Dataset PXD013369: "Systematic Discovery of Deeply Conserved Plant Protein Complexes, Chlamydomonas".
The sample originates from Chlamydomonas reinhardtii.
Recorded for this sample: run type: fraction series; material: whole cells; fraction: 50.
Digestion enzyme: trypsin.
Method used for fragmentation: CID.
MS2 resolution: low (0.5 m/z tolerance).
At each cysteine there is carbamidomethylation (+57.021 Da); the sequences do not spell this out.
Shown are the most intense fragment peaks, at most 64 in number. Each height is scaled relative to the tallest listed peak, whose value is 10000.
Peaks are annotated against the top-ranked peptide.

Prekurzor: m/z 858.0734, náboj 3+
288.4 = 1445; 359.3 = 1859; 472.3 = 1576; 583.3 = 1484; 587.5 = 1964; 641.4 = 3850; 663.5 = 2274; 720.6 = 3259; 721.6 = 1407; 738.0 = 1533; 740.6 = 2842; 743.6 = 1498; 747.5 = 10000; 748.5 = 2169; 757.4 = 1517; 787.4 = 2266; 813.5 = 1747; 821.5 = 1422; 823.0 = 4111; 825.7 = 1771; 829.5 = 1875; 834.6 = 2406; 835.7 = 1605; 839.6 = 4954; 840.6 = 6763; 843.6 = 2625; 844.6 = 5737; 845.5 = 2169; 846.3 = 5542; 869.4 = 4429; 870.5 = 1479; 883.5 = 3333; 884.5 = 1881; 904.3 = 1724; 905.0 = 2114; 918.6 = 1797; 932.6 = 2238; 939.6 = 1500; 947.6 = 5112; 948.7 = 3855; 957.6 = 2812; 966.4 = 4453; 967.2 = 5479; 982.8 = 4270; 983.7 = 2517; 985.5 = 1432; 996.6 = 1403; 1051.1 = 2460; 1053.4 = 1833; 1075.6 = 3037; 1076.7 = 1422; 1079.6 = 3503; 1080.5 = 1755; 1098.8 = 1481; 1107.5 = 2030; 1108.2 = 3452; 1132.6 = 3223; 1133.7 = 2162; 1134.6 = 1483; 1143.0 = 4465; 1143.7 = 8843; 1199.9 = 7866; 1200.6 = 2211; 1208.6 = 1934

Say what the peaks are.
y2	288.4
y3	359.3
y4	472.3
y5	587.5
b5	641.4
b13-H2O++	740.6
y6 or y13++	747.5
b14++	813.5
b7	869.4
b7 iso1	870.5
y8	947.6
y8 iso1	948.7
y17-H2O++	957.6
b8	966.4
b18++	1051.1
y9	1075.6
y9 iso1	1076.7
b9	1079.6
b9 iso1	1080.5
b19++	1107.5
b20++	1143.0
b21++	1199.9
b10	1208.6

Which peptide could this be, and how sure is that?
FSYNEPMPIESTTQSLCDLALR
P(correct): 99%

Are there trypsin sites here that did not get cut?
Zero.

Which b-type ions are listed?
b5, b7, b8, b9, b10, b14, b18, b19, b20 and b21.

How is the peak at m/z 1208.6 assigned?
Assignment for m/z 1208.6: b10, i.e. the first 10 residues (FSYNEPMPIE), charge 1+.